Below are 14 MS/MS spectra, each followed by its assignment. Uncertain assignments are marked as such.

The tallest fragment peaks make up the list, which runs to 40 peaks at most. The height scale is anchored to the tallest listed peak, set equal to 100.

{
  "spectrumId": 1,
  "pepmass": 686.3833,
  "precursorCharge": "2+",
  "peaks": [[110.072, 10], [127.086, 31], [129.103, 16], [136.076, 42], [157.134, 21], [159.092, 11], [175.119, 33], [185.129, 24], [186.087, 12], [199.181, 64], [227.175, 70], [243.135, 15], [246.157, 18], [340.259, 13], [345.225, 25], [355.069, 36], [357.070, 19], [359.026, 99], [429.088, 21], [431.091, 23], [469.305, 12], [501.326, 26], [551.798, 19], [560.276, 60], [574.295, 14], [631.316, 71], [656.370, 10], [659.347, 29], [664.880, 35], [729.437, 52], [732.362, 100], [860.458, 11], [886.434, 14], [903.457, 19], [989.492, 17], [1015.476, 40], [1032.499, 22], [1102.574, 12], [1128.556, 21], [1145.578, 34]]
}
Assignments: 175.119 -> y1, 199.181 -> a2, 227.175 -> b2, 243.135 -> int IE, 340.259 -> b3, 345.225 -> y3, 469.305 -> b4, 574.295 -> y6, 631.316 -> y7, 732.362 -> y8, 886.434 -> y9-NH3, 903.457 -> y9, 1015.476 -> y10-NH3, 1032.499 -> y10, 1128.556 -> y11-NH3, 1145.578 -> y11
Hits:
1. ILIEK(+43.01)TGGGDGLR: 0.90
Molecular formula: C58H102N18O20; Bonds covered: 8 of 12; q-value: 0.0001; Taxon: Pseudomonas aeruginosa; Measured neutral mass: 1370.752 Da

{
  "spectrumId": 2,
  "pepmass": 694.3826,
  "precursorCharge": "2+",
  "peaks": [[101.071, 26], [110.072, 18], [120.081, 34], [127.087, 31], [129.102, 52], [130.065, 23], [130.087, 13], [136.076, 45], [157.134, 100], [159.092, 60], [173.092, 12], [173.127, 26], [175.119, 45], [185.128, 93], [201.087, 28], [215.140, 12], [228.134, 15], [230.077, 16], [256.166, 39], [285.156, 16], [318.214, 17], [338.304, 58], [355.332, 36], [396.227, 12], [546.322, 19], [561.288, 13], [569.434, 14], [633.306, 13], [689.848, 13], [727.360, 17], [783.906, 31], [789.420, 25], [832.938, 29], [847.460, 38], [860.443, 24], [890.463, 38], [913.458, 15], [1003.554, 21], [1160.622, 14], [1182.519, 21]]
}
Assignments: 129.102 -> y1-H2O, 130.087 -> y1-NH3, 157.134 -> a2, 159.092 -> Imm-W, 185.128 -> b2, 256.166 -> b3, 318.214 -> y2, 546.322 -> y4, 789.420 -> y6, 890.463 -> y7, 1003.554 -> y8
Hits:
1. ALAELTGWEVK(+43.01)K: 0.85
2. ALAELTGWEVKK(+43.01): 0.05
Molecular formula: C63H102N16O19; Bonds covered: 7 of 11; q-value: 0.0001; Taxon: Pseudomonas aeruginosa; Measured neutral mass: 1386.751 Da

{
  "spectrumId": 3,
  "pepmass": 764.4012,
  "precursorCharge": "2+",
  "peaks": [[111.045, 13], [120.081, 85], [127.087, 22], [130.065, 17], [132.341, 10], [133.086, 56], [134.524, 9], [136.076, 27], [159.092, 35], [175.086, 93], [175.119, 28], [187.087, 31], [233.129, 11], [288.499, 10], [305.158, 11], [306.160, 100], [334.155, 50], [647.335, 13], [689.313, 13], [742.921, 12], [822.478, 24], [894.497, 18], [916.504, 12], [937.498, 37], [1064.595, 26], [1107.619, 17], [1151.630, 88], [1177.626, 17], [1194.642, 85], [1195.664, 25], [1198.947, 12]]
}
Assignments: 120.081 -> Imm-F, 136.076 -> Imm-Y, 159.092 -> Imm-W, 175.119 -> y1, 306.160 -> a2, 334.155 -> b2, 822.478 -> y6, 937.498 -> y7, 1107.619 -> y9, 1177.626 -> y10-NH3, 1194.642 -> y10
Hits:
1. FWSGIDLSK(+43.01)LYR: 0.35
Measured neutral mass: 1526.788 Da

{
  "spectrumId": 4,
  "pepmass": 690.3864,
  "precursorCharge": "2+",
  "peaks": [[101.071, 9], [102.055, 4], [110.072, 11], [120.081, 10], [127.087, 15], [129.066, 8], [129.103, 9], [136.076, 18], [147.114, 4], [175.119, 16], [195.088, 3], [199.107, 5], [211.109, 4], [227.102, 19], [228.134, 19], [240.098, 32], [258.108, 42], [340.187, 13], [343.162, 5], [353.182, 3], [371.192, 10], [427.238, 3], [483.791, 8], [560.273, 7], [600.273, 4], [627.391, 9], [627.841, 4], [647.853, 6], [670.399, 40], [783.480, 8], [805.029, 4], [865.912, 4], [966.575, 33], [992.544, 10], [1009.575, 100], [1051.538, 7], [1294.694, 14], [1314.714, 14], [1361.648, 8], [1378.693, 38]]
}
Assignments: 101.071 -> Imm-Q, 102.055 -> a1, 175.119 -> y1, 199.107 -> int PE-CO, 227.102 -> int PE, 228.134 -> int VQ, 240.098 -> b2-H2O, 258.108 -> b2, 340.187 -> int LPE, 353.182 -> b3-H2O, 371.192 -> b3, 670.399 -> y5, 783.480 -> y6, 992.544 -> y8-NH3, 1009.575 -> y8
Hits:
1. EQLPELPVQK(+43.01)R: 0.85
Molecular formula: C60H102N18O19; Bonds covered: 5 of 10; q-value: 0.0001; Taxon: Pseudomonas aeruginosa; Measured neutral mass: 1378.758 Da

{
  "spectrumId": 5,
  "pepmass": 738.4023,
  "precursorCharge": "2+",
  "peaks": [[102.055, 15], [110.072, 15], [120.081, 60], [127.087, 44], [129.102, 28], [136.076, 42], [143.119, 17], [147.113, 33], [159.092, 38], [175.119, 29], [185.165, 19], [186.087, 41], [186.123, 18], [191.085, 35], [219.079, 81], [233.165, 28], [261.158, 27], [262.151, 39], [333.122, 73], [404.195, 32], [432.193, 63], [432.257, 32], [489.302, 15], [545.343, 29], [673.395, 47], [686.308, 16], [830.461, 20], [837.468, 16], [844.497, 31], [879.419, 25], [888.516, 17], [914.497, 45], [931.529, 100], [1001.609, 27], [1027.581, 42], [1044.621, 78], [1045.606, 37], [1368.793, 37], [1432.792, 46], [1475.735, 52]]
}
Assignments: 175.119 -> y1, 186.087 -> int AN, 191.085 -> a2, 219.079 -> b2, 262.151 -> y2, 333.122 -> b3, 404.195 -> a4, 432.193 -> b4, 432.257 -> y4, 545.343 -> y5, 673.395 -> y6, 844.497 -> y7, 914.497 -> y8-NH3, 931.529 -> y8, 1027.581 -> y9-NH3, 1044.621 -> y9
Hits:
1. M(+15.99)ANVLSK(+43.01)QLGLSR: 0.90
Molecular formula: C61H110N20O20S; Bonds covered: 10 of 12; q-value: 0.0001; Taxon: Pseudomonas aeruginosa; Measured neutral mass: 1474.790 Da

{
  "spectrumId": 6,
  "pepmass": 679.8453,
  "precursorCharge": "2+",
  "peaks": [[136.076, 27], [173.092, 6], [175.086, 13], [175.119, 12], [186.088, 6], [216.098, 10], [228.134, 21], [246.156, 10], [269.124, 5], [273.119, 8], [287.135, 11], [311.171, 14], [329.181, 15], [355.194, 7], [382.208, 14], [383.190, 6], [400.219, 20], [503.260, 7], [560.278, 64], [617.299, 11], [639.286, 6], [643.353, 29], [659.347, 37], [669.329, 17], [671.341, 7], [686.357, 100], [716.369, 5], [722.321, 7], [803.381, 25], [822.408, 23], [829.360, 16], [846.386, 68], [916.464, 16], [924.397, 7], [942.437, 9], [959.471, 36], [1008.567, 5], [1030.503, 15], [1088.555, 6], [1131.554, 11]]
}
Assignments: 173.092 -> int TA, 175.119 -> y1, 216.098 -> int NT, 228.134 -> b2, 287.135 -> y2-NH3, 311.171 -> b3-H2O, 329.181 -> b3, 382.208 -> b4-H2O, 383.190 -> b4-NH3, 400.219 -> b4, 669.329 -> y6-NH3, 686.357 -> y6, 829.360 -> y7-NH3, 846.386 -> y7, 942.437 -> y8-NH3, 959.471 -> y8, 1030.503 -> y9, 1131.554 -> y10
Hits:
1. INTALC(+57.02)PGGK(+43.01)ER: 0.90
Molecular formula: C55H95N19O19S; Bonds covered: 6 of 11; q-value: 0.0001; Measured neutral mass: 1357.676 Da

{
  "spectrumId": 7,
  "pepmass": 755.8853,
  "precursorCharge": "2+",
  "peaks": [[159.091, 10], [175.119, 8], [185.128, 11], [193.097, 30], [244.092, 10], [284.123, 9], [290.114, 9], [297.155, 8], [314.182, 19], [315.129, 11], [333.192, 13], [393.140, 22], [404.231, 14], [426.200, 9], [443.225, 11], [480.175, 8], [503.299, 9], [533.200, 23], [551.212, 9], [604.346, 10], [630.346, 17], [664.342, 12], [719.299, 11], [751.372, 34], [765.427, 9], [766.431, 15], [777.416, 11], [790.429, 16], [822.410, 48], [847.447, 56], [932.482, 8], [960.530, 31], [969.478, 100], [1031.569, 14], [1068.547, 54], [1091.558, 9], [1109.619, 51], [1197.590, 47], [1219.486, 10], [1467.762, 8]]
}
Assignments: 175.119 -> y1, 297.155 -> b3-NH3, 314.182 -> b3, 426.200 -> b4-NH3, 443.225 -> b4, 664.342 -> y5, 751.372 -> y6, 822.410 -> y7, 969.478 -> y8, 1068.547 -> y9, 1197.590 -> y10
Hits:
1. AAK(+43.01)EVFASLFNDR: 0.85
Molecular formula: C67H103N19O21; Bonds covered: 7 of 12; Taxon: Pseudomonas aeruginosa; Measured neutral mass: 1509.756 Da

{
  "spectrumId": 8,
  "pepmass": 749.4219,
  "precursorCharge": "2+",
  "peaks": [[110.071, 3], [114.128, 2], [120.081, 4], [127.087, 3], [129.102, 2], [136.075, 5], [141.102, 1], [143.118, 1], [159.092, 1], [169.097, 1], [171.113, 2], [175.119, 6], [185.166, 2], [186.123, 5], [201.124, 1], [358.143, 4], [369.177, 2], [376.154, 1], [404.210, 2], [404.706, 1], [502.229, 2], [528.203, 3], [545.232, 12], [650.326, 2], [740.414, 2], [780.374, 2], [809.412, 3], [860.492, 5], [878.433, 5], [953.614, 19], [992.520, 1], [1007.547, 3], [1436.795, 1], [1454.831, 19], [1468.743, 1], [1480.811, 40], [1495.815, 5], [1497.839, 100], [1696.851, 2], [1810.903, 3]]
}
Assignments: 175.119 -> y1, 369.177 -> b6-H2O++, 528.203 -> b4-NH3, 545.232 -> b4, 740.414 -> p-H2O++, 953.614 -> y9, 1497.839 -> p
Hits:
1. (+43.01)-TREDPIVIVSAVR: 0.35
Measured neutral mass: 1496.829 Da

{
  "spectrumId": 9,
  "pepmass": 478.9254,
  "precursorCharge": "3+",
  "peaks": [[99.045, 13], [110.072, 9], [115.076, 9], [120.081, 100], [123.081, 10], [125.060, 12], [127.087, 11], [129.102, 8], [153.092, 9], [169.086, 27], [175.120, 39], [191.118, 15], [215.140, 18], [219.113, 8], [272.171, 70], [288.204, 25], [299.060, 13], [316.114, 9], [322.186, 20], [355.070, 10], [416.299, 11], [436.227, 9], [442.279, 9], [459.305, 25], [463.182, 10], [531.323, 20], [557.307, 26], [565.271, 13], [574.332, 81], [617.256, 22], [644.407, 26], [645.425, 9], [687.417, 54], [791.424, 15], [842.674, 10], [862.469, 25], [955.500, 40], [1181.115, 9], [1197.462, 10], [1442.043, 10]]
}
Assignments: 120.081 -> Imm-F, 175.120 -> y1, 191.118 -> a2, 215.140 -> int TL, 219.113 -> b2, 288.204 -> y2, 316.114 -> int AED, 442.279 -> y3-NH3, 459.305 -> y3, 463.182 -> b4, 557.307 -> y4-NH3, 574.332 -> y4, 617.256 -> b6-H2O, 687.417 -> y5
Hits:
1. FAEDATLLDK(+43.01)LR: 0.90
Molecular formula: C63H103N17O21; Bonds covered: 7 of 11; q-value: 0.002; Measured neutral mass: 1433.754 Da

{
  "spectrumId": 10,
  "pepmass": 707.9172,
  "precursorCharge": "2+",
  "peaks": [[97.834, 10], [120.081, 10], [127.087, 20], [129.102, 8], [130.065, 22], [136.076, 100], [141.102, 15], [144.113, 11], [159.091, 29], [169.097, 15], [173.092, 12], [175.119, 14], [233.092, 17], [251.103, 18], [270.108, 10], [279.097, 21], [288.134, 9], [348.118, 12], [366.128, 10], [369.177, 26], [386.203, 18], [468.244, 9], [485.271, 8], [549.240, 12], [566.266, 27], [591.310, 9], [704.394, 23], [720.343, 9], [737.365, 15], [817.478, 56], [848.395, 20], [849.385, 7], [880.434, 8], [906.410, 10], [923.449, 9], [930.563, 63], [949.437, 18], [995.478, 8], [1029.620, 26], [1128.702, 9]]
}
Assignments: 144.113 -> a1, 175.119 -> y1, 270.108 -> b2-NH3, 369.177 -> b3-NH3, 386.203 -> b3, 468.244 -> b4-NH3, 485.271 -> b4, 591.310 -> y5, 704.394 -> y6, 817.478 -> y7, 930.563 -> y8, 1029.620 -> y9, 1128.702 -> y10
Hits:
1. K(+43.01)DVVILLDSITR: 0.60
2. (+43.01)-KDVVILLDSITR: 0.30
Taxon: Pseudomonas aeruginosa; Measured neutral mass: 1413.820 Da

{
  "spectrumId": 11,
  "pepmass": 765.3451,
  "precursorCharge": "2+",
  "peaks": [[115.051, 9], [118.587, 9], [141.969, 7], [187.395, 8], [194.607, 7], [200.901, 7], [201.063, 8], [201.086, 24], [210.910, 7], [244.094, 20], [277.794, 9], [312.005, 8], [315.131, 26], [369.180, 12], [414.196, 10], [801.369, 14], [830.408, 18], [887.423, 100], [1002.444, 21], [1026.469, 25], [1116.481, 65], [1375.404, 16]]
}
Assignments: 115.051 -> b2, 201.086 -> int EA, 244.094 -> b3, 315.131 -> b4, 414.196 -> b5, 887.423 -> y7, 1002.444 -> y8, 1116.481 -> y9
Hits:
1. GGEAVNDPNVE(+57.02)ESR: 0.20
2. GGEAVNDPNVEE(+57.02)SR: 0.20
Measured neutral mass: 1528.676 Da

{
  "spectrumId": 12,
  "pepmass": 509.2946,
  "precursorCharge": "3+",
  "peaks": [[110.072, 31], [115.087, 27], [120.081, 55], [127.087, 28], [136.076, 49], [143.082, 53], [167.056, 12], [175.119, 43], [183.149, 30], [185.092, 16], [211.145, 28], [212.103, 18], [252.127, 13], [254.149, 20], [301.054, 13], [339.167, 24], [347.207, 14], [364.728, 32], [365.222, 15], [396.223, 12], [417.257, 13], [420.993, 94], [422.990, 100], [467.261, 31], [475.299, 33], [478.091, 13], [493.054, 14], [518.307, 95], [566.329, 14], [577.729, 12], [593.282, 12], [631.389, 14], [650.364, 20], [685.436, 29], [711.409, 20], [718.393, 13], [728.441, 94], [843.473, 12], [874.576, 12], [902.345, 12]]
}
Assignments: 115.087 -> a2, 143.082 -> b2, 175.119 -> y1, 364.728 -> y6++, 417.257 -> y3, 467.261 -> b6-H2O, 518.307 -> y4, 566.329 -> b7-H2O, 631.389 -> y5, 711.409 -> y6-NH3, 728.441 -> y6, 843.473 -> y7
Hits:
1. AAAGTLVVDPLTAK(+43.01)R: 0.90
Molecular formula: C66H116N20O21; Bonds covered: 7 of 14; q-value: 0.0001; Taxon: Pseudomonas aeruginosa; Measured neutral mass: 1524.862 Da

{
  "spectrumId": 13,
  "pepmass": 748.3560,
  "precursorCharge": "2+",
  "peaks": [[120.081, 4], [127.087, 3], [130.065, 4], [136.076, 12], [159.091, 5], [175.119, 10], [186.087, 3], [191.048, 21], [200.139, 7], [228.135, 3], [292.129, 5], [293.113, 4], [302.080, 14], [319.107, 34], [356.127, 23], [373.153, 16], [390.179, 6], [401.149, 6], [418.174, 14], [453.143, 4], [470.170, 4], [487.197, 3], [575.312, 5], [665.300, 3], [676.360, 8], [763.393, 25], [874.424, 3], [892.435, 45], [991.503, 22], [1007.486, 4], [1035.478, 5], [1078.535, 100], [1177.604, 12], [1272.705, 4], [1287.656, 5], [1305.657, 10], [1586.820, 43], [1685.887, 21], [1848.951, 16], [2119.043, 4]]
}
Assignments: 175.119 -> y1, 191.048 -> b1, 200.139 -> int QV-CO, 228.135 -> int QV, 302.080 -> b2-NH3, 319.107 -> b2, 390.179 -> a3, 401.149 -> b3-NH3, 418.174 -> b3, 487.197 -> b4-H2O, 575.312 -> y5, 676.360 -> y6, 763.393 -> y7, 874.424 -> y8-H2O, 892.435 -> y8, 991.503 -> y9, 1078.535 -> y10, 1177.604 -> y11, 1287.656 -> y12-H2O, 1305.657 -> y12
Hits:
1. (+43.01)-M(+15.99)QVSVESTSALER: 0.90
Molecular formula: C59H102N18O25S; Bonds covered: 9 of 12; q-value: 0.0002; Taxon: Pseudomonas aeruginosa; Measured neutral mass: 1494.697 Da

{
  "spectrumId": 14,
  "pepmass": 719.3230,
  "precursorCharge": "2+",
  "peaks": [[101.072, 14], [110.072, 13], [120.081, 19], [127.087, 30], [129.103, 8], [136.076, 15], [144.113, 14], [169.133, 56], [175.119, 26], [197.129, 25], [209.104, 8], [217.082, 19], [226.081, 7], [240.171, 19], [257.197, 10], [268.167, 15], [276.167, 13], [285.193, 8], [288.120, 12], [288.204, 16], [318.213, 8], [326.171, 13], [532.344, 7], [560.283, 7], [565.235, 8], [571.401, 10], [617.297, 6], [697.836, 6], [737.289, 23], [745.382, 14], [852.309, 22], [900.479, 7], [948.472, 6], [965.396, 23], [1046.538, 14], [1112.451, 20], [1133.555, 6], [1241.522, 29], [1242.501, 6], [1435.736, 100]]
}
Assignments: 120.081 -> Imm-F, 169.133 -> a2, 175.119 -> y1, 197.129 -> b2, 326.171 -> b3, 565.235 -> y4, 737.289 -> y6, 852.309 -> y7, 965.396 -> y8, 1112.451 -> y9, 1241.522 -> y10
Hits:
1. PVEFLDGDETC(+57.02)R: 0.90
Molecular formula: C60H92N16O23S; Bonds covered: 7 of 11; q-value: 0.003; Taxon: Pseudomonas aeruginosa; Measured neutral mass: 1436.631 Da

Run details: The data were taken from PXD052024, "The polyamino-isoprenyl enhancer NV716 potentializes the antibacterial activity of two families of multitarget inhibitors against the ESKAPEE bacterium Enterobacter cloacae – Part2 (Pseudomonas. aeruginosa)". The sample under study is from Pseudomonas aeruginosa BWHPSA046. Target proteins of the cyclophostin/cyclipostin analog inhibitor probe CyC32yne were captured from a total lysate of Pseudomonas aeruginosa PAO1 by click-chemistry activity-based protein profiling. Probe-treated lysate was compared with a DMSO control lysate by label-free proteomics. Digestion of the proteins employed trypsin. Instrument for these spectra: Q Exactive Plus. The software merged each recognised isotope cluster into one peak at charge 1.